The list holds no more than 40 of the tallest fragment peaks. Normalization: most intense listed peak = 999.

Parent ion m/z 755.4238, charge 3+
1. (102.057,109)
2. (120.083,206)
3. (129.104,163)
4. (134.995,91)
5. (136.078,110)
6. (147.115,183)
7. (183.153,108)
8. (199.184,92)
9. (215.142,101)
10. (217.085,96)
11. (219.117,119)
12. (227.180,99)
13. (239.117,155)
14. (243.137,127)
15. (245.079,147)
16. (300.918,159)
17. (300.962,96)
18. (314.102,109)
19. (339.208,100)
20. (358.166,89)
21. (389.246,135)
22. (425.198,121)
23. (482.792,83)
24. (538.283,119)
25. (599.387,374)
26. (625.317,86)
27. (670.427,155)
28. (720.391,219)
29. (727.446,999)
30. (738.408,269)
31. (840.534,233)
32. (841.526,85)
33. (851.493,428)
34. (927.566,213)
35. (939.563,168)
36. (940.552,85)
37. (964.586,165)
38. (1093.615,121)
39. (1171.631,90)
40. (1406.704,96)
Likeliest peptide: THWISILLEDESIGAPIIEK
Confidence: near certain, 99%
Modifications: none
Chemical formula: C104H166N24O32
Intensity explained: 80%
Cleavages seen: 15 of 19
Explained peaks:
1. (102.057,109) (immonium E)
2. (120.083,206) (unassigned)
3. (129.104,163) (y1-H2O)
4. (134.995,91) (unassigned)
5. (136.078,110) (unassigned)
6. (147.115,183) (y1)
7. (183.153,108) (unassigned)
8. (199.184,92) (internal-IL-CO)
9. (215.142,101) (internal-LE-CO)
10. (217.085,96) (internal-ES)
11. (219.117,119) (unassigned)
12. (227.180,99) (internal-IL)
13. (239.117,155) (b2)
14. (243.137,127) (internal-LE)
15. (245.079,147) (internal-ED)
16. (300.918,159) (unassigned)
17. (300.962,96) (unassigned)
18. (314.102,109) (unassigned)
19. (339.208,100) (internal-IGAP)
20. (358.166,89) (internal-LED)
21. (389.246,135) (y3)
22. (425.198,121) (b3)
23. (482.792,83) (b8^2+)
24. (538.283,119) (b4)
25. (599.387,374) (y5)
26. (625.317,86) (b5)
27. (670.427,155) (y6)
28. (720.391,219) (b6-H2O)
29. (727.446,999) (y7)
30. (738.408,269) (b6)
31. (840.534,233) (y8)
32. (841.526,85) (unassigned)
33. (851.493,428) (b7)
34. (927.566,213) (y9)
35. (939.563,168) (unassigned)
36. (940.552,85) (unassigned)
37. (964.586,165) (b8)
38. (1093.615,121) (b9)
39. (1171.631,90) (y11)
40. (1406.704,96) (b12-H2O)

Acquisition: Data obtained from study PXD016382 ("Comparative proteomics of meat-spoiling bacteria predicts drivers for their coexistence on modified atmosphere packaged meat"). The proteins were cleaved with trypsin. The measurements used Q Exactive HF-X as the mass spectrometer and HCD for fragmentation.